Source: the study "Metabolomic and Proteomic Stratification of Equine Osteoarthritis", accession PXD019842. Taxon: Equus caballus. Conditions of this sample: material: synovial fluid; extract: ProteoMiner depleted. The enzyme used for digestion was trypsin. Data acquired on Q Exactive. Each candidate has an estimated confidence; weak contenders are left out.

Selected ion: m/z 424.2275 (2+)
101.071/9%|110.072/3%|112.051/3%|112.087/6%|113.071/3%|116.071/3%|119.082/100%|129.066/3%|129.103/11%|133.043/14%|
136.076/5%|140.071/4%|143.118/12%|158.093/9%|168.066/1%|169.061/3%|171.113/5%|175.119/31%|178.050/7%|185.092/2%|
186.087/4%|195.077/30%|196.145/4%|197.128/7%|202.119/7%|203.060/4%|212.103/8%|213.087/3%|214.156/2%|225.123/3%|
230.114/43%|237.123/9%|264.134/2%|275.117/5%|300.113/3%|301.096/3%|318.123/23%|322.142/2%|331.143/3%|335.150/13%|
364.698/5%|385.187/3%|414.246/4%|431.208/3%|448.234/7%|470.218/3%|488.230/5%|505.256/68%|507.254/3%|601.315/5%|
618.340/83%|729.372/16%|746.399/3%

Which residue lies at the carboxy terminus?
The residue is arginine (R).

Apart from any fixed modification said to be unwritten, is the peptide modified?
Yes; carbamidomethylation on C6.

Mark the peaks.
y1 +R	175.119
y2 +C(cam)	335.150
y3 +L	448.234
y4 +G	505.256
y5 +L	618.340
y6 +Q	746.399
b2 +TQ	230.114
y1-17	158.093
y2-17	318.123
y3-17	431.208
y4-17	488.230
y5-17	601.315
y6-17	729.372
b2-18	212.103
b2-17	213.087
a2	202.119
int(LG-28)	143.118
int(LG)	171.113
int(GLC(cam))	331.143
immonium Q	101.071
immonium R-17	112.087
immonium C(cam)	133.043

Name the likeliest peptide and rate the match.
TQLGLC(cam)R
Est. probability: 99%

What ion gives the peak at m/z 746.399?
The peak at m/z 746.399 belongs to y6, i.e. the last 6 residues (QLGLCR), charge 1+.

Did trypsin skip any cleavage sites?
Missed cleavages: none.

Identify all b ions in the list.
b2.